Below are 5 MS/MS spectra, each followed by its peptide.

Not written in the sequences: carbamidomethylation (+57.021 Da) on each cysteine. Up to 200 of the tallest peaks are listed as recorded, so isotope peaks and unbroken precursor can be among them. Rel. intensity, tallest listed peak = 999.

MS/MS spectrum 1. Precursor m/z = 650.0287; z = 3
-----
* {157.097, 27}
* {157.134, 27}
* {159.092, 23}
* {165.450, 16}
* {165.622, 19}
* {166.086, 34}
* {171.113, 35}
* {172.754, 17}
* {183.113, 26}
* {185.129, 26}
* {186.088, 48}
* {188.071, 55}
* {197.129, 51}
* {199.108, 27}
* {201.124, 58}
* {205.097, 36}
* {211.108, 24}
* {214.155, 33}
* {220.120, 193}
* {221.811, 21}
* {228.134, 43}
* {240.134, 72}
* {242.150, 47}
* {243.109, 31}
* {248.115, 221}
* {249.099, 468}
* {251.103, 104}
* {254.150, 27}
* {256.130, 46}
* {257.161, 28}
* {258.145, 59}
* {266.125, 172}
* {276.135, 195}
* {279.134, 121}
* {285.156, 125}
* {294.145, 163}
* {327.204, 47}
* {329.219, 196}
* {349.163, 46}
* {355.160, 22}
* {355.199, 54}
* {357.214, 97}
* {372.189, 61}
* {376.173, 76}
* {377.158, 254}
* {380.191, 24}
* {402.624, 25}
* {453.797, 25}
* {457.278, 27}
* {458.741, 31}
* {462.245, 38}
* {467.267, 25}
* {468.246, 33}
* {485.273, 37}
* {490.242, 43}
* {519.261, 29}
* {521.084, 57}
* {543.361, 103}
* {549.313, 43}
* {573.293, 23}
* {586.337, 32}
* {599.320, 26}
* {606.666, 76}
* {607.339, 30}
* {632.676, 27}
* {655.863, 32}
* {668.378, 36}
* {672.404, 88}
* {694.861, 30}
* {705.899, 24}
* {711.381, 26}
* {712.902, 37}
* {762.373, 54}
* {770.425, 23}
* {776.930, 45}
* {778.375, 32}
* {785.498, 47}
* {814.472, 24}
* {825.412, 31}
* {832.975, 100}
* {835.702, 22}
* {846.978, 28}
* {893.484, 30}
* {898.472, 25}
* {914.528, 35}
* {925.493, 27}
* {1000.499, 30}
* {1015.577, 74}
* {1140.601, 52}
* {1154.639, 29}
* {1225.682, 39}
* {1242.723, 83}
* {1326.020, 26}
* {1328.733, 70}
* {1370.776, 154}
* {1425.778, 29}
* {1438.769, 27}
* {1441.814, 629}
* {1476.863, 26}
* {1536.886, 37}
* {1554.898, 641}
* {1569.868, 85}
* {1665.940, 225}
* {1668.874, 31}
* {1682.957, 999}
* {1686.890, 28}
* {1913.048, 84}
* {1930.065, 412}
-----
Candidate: QHQIAQARTEIEAARLL (99%)
Cleavages seen: 10 of 16
Precursor neutral mass: 1947.064 Da
Fragment annotation: 157.134 [internal IA-CO], 185.129 [internal IA], 214.155 [internal QI-CO], 242.150 [internal QI], 248.115 [b2-H2O], 249.099 [b2-NH3], 266.125 [b2], 376.173 [b3-H2O], 377.158 [b3-NH3], 458.741 [b8-NH3++], 490.242 [b4-NH3], 543.361 [y5], 573.293 [b10-H2O++], 607.339 [y16+++], 672.404 [y6], 712.902 [y13-NH3++], 832.975 [y15-H2O++], 914.528 [y8], 1015.577 [y9], 1225.682 [y11-NH3], 1242.723 [y11], 1370.776 [y12], 1441.814 [y13], 1536.886 [y14-H2O], 1554.898 [y14], 1665.940 [y15-NH3], 1682.957 [y15]

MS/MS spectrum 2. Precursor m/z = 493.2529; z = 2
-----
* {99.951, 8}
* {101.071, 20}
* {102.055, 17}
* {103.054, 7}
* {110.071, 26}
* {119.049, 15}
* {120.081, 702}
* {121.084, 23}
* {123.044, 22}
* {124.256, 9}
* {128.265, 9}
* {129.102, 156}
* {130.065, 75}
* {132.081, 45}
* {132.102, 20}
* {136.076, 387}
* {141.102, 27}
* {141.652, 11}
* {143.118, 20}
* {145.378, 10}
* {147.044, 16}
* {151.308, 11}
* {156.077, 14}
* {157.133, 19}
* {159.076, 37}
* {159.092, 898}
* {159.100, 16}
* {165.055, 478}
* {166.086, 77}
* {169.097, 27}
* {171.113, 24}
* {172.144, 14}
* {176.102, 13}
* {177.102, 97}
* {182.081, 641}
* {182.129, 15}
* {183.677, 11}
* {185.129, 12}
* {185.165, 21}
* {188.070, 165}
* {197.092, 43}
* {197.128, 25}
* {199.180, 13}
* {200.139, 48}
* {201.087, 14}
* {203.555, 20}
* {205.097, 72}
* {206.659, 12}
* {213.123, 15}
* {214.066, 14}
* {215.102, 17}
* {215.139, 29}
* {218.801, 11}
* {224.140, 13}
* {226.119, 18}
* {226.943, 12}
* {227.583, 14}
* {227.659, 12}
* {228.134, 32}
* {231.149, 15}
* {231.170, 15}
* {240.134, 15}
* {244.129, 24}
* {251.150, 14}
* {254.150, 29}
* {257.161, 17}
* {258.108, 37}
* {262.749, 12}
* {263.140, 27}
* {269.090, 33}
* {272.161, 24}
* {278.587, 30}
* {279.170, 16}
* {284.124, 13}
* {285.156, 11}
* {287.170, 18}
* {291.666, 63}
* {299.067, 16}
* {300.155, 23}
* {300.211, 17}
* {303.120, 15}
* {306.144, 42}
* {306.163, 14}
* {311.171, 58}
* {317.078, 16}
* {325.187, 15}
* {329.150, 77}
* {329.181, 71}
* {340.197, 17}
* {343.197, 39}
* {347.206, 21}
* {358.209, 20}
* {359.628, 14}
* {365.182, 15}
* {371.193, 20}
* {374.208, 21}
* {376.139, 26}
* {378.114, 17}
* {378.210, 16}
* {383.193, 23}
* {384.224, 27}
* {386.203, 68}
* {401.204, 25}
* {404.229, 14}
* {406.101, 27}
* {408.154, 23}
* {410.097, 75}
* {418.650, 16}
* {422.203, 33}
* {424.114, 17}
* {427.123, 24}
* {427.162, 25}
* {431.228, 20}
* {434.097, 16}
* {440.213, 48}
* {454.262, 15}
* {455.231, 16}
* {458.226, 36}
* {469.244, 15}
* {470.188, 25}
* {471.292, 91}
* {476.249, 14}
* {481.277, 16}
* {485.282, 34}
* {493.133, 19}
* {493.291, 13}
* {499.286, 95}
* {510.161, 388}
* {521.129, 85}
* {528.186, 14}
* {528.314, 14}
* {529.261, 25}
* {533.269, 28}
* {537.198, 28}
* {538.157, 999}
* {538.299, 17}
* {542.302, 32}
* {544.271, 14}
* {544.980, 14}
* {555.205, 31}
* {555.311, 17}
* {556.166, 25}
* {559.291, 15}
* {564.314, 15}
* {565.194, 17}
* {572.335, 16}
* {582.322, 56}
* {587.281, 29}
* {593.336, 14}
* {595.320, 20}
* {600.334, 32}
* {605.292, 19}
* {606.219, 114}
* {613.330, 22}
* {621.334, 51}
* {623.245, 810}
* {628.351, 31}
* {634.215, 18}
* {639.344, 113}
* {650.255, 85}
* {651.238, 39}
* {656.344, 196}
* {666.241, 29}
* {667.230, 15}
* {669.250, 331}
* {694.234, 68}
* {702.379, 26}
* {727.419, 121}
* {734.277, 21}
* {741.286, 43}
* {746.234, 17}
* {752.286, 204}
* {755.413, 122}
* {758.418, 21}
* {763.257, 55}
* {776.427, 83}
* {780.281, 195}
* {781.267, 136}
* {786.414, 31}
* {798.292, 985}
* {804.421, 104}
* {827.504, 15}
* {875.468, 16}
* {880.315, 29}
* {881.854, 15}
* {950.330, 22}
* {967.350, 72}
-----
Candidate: KAEGLTGFY (99%)
Cleavages seen: 7 of 8
Precursor neutral mass: 984.491 Da
Fragment annotation: 102.055 [immonium E], 120.081 [immonium F], 121.084 [immonium F isotope], 136.076 [immonium Y], 172.144 [a2], 182.081 [y1], 182.129 [b2-H2O], 200.139 [b2], 254.150 [internal GLT-H2O], 258.108 [internal AEG], 272.161 [internal GLT], 291.666 [b6-H2O++], 300.155 [internal EGL], 306.144 [internal TGF], 311.171 [b3-H2O], 329.150 [y2], 329.181 [b3], 358.209 [a4], 371.193 [internal AEGL], 386.203 [b4], 401.204 [internal EGLT], 471.292 [a5], 481.277 [b5-H2O], 499.286 [b5], 582.322 [b6-H2O], 600.334 [b6], 639.344 [b7-H2O], 776.427 [a8], 786.414 [b8-H2O], 804.421 [b8]

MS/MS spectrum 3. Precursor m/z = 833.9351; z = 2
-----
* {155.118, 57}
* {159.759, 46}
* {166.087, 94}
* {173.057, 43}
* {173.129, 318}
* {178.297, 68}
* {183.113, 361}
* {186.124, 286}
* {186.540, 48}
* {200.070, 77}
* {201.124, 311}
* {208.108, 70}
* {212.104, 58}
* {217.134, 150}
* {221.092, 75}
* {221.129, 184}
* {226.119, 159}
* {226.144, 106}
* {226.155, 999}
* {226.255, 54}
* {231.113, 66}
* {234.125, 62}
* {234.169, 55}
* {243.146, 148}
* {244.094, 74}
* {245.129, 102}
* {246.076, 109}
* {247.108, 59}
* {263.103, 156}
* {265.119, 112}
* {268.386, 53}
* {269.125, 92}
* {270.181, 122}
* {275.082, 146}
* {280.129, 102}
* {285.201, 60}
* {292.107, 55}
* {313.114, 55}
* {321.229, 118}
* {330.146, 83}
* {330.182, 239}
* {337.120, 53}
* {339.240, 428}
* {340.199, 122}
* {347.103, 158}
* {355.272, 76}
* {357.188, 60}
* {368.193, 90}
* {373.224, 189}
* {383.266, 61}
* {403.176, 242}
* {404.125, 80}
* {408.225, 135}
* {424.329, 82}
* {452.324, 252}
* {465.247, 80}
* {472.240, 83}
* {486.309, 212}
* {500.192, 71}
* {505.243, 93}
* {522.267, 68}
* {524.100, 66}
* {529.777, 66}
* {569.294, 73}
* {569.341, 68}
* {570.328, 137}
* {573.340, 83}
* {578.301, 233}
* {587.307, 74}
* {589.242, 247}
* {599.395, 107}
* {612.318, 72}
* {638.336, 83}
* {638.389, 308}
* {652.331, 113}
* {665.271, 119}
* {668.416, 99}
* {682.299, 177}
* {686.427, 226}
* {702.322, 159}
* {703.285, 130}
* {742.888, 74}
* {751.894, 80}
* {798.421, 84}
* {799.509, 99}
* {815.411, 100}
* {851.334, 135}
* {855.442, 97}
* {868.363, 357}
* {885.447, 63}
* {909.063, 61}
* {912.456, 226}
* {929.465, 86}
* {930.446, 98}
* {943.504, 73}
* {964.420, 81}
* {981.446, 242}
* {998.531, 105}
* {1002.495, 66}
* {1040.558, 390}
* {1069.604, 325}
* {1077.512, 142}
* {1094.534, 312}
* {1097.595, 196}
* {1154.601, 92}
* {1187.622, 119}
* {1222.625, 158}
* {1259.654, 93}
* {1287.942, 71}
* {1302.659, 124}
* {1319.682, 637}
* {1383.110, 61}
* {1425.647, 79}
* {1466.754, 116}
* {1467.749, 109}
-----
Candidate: VTFPKLIGECGGKNF (99%)
Cleavages seen: 12 of 14
Precursor neutral mass: 1665.856 Da
Fragment annotation: 166.087 [y1], 173.129 [a2], 183.113 [b2-H2O], 201.124 [b2], 243.146 [internal GGK], 263.103 [y2-NH3], 275.082 [internal CGG], 280.129 [y2], 330.182 [b3-H2O], 339.240 [internal PKL], 347.103 [internal GEC], 355.272 [internal KLI], 357.188 [internal GGKN], 373.224 [internal FPK], 403.176 [internal CGGK], 404.125 [internal GECG], 408.225 [y3], 452.324 [internal PKLI], 465.247 [y4], 486.309 [internal FPKL], 505.243 [y5-NH3], 522.267 [y5], 573.340 [b5], 638.389 [internal PKLIGE], 665.271 [y6-NH3], 668.416 [b6-H2O], 682.299 [y6], 686.427 [b6], 742.888 [b14-NH3++], 799.509 [b7], 851.334 [y8-NH3], 868.363 [y8], 964.420 [y9-NH3], 981.446 [y9], 1077.512 [y10-NH3], 1094.534 [y10], 1222.625 [y11], 1259.654 [b12], 1302.659 [y12-NH3], 1319.682 [y12], 1466.754 [y13], 1467.749 [y13 isotope]

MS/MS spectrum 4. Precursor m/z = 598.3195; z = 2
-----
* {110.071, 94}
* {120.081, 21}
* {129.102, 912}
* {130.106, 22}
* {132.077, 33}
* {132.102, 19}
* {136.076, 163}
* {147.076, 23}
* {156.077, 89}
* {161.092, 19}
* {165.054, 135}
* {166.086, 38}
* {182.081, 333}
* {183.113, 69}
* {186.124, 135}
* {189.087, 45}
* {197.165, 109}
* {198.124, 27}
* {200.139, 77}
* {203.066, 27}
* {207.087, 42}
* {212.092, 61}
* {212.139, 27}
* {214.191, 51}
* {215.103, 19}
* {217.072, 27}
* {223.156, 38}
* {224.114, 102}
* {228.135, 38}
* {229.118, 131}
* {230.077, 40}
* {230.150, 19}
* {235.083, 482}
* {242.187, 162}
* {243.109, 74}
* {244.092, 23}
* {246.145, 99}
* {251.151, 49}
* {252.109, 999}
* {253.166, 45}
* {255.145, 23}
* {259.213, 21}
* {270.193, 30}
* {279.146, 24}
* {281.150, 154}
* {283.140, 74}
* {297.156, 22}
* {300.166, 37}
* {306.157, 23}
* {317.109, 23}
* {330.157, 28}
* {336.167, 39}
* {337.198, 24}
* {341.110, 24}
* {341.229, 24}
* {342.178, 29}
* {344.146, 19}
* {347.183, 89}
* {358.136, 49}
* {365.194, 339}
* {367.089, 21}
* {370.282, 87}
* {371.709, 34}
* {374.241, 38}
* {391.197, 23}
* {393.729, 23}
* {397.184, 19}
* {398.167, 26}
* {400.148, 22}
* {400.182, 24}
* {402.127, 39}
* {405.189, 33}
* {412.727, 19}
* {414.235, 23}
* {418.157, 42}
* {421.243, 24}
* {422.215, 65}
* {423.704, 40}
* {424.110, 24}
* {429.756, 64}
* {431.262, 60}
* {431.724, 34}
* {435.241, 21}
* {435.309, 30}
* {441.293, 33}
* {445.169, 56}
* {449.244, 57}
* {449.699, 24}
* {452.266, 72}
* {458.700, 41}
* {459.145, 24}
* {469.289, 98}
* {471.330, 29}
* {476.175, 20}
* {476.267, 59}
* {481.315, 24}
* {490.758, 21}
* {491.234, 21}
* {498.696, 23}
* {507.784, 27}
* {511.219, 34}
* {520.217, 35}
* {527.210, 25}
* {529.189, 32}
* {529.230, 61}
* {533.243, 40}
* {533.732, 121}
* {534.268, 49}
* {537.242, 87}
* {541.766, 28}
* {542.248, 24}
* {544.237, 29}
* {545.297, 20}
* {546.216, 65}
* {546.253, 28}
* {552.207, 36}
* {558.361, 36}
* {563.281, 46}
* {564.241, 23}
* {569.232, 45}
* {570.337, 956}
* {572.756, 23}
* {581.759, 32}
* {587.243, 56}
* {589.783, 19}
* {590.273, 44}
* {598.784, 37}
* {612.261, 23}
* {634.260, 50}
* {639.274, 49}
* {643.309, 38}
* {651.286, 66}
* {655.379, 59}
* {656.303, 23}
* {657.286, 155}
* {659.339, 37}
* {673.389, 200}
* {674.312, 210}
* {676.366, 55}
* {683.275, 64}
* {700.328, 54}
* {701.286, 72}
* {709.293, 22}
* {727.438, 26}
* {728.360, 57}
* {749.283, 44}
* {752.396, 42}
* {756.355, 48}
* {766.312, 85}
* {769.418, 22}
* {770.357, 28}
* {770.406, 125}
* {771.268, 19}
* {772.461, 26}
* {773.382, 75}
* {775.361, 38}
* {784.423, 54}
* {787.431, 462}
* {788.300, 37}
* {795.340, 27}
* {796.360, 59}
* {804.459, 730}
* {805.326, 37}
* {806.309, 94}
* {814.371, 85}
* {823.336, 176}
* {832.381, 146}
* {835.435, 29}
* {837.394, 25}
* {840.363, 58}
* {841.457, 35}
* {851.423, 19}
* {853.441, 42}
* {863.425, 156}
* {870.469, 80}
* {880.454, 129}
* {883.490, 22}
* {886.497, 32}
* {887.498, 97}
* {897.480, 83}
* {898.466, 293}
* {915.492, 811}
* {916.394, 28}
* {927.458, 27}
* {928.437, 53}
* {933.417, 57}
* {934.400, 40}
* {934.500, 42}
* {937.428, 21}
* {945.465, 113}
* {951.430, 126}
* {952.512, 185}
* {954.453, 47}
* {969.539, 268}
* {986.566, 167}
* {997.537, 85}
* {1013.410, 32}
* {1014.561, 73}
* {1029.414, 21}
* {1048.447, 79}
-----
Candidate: KIKTSDNQVY (99%)
Cleavages seen: 9 of 9
Precursor neutral mass: 1194.624 Da
Fragment annotation: 136.076 [immonium Y], 182.081 [y1], 214.191 [a2], 242.187 [b2], 281.150 [y2], 317.109 [internal SDN], 337.198 [b6++], 342.178 [internal NQV], 358.136 [internal DNQ], 370.282 [b3], 391.197 [y3-H2O], 418.157 [internal TSDN], 445.169 [internal SDNQ], 449.244 [b8-H2O++], 471.330 [b4], 507.784 [b9++], 534.268 [y9++], 558.361 [b5], 655.379 [b6-H2O], 673.389 [b6], 769.418 [b7-H2O], 770.406 [b7-NH3], 787.431 [b7], 887.498 [a8], 897.480 [b8-H2O], 898.466 [b8-NH3], 915.492 [b8], 937.428 [y8-NH3], 954.453 [y8], 986.566 [a9], 997.537 [b9-NH3], 1014.561 [b9]

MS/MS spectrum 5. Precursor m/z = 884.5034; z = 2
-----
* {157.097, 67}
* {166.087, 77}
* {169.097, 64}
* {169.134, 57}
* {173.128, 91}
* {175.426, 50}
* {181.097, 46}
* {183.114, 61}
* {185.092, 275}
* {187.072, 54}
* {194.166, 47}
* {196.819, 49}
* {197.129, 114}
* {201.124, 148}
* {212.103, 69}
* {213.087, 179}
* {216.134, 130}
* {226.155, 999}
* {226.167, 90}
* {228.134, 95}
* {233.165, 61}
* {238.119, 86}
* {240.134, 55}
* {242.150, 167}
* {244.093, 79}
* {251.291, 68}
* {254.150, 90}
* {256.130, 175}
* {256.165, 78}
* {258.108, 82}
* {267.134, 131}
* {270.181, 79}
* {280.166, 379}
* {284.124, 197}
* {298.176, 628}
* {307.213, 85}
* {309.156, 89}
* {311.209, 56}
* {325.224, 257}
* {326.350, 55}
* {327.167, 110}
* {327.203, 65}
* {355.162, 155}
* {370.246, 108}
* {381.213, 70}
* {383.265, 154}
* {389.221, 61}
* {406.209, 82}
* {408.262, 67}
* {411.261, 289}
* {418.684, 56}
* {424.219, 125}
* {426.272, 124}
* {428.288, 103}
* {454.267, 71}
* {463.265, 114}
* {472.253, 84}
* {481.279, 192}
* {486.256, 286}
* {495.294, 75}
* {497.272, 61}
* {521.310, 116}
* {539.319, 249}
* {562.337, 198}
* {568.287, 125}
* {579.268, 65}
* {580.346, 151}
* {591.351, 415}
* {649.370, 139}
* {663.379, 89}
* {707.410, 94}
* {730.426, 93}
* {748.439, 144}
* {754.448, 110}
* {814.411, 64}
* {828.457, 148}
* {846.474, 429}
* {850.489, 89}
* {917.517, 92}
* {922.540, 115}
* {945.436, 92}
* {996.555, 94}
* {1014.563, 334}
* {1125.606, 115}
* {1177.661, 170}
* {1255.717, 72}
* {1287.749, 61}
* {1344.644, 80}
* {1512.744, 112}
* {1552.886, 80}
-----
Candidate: SKPSILQPAPGTPKVTF (98%)
Cleavages seen: 8 of 16
Precursor neutral mass: 1766.992 Da
Fragment annotation: 166.087 [y1], 216.134 [b2], 238.119 [internal PGT-H2O], 256.130 [internal PGT], 267.134 [y2], 280.166 [internal PSI-H2O], 298.176 [internal PSI], 325.224 [internal PKV], 327.167 [internal APGT], 327.203 [internal TPK], 411.261 [internal PSIL], 424.219 [internal PAPGT], 426.272 [internal KPSI], 481.279 [internal PGTPK], 495.294 [b5-H2O], 539.319 [internal PSILQ], 580.346 [internal PGTPKV], 591.351 [y5], 754.448 [b7], 828.457 [y8-H2O], 846.474 [y8], 917.517 [y9], 922.540 [b9], 996.555 [y10-H2O], 1014.563 [y10], 1125.606 [y11-NH3], 1177.661 [b12], 1255.717 [y12], 1552.886 [y15]

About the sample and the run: Taxonomy: Caenorhabditis elegans. Digestion was done with chymotrypsin.